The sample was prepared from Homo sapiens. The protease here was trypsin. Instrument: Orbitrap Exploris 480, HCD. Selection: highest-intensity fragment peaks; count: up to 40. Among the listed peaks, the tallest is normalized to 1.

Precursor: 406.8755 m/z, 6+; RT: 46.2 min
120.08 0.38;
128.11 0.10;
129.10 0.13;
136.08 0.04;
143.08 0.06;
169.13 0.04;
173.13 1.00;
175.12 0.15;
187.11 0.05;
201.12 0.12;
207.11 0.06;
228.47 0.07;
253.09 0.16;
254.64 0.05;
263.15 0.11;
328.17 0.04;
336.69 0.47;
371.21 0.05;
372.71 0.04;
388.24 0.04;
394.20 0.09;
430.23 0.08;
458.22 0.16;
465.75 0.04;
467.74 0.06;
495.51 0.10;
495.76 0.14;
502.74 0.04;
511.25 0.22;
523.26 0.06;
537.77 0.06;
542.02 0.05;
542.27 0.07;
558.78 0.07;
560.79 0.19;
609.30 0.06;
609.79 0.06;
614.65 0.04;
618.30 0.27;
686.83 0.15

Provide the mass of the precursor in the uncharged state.
Applying (m/z − 1.00728) × 6 yields 2435.209 Da.

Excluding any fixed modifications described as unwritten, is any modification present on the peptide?
No modification to report.

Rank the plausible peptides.
SIAADHKDLIHDVSFDFHGRR
Est. probability: 99%
Could also be: none in contention

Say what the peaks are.
y1 = 175.12 | y3 = 388.24 | y4 2+ = 263.15 | y5 2+ = 336.69 | y6 2+ = 394.20 | y7 2+ = 467.74 | y8 2+ = 511.25 | y9 2+ = 560.79 | y10 2+ = 618.30 | y11 2+ = 686.83 | y15 3+ = 614.65 | b2 = 201.12 | b5 = 458.22 | y3-NH3 = 371.21 | y4-NH3 2+ = 254.64 | y5-NH3 2+ = 328.17 | y8-NH3 2+ = 502.74 | y10-H2O 2+ = 609.30 | y10-NH3 2+ = 609.79 | a2 = 173.13 | a5 = 430.23 | int AA = 143.08 | int VS = 187.11 | int DH = 253.09 | imm(F) = 120.08

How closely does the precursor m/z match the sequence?
m/z (calc) = 406.8755; error = 0.0 ppm.

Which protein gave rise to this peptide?
Nucleoporin SEH1 (SEH1L, Q96EE3), residues 6 to 26.

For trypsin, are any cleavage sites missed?
2, after K7 and R20.